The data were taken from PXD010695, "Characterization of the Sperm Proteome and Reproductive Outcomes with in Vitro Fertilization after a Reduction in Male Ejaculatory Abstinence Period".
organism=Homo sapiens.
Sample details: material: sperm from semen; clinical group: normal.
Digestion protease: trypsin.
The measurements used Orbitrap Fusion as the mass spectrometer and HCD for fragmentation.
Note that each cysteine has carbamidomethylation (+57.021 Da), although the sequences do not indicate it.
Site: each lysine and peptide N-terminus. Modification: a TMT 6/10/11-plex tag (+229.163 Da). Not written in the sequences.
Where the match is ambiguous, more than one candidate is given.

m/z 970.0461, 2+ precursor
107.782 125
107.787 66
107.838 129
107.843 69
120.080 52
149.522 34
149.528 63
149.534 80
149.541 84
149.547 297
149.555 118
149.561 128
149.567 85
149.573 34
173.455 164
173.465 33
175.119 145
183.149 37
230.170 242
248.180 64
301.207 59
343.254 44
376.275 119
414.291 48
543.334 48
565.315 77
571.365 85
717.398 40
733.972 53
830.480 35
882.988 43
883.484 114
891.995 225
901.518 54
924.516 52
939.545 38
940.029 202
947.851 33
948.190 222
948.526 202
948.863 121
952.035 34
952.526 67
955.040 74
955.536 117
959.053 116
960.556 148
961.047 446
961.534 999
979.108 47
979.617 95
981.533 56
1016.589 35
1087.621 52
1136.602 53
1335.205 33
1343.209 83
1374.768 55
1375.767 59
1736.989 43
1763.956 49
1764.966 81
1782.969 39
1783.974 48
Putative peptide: ALESSIAPIVIFASNR with a sodium ion in place of a proton (+21.982 Da); the site is not settled
Assignment confidence: 0.40
Neutral mass: 1938.078 Da
Ions assigned:
107.782 125 none
107.787 66 none
107.838 129 none
107.843 69 none
120.080 52 imm. F
149.522 34 none
149.528 63 none
149.534 80 none
149.541 84 none
149.547 297 none
149.555 118 none
149.561 128 none
149.567 85 none
149.573 34 none
173.455 164 none
173.465 33 none
175.119 145 y1
183.149 37 none
230.170 242 tag ion
248.180 64 none
301.207 59 b1
343.254 44 none
376.275 119 none
414.291 48 b2
543.334 48 none
565.315 77 b3
571.365 85 none
717.398 40 none
733.972 53 none
830.480 35 none
882.988 43 none
883.484 114 none
891.995 225 none
901.518 54 y8-H2O
924.516 52 none
939.545 38 none
940.029 202 none
947.851 33 none
948.190 222 none
948.526 202 none
948.863 121 none
952.035 34 none
952.526 67 none
955.040 74 none
955.536 117 none
959.053 116 none
960.556 148 none
961.047 446 parent-H2O^2
961.534 999 parent-NH3^2
979.108 47 none
979.617 95 none
981.533 56 none
1016.589 35 y9
1087.621 52 y10
1136.602 53 none
1335.205 33 none
1343.209 83 none
1374.768 55 y13
1375.767 59 y13+i
1736.989 43 none
1763.956 49 none
1764.966 81 b15
1782.969 39 none
1783.974 48 none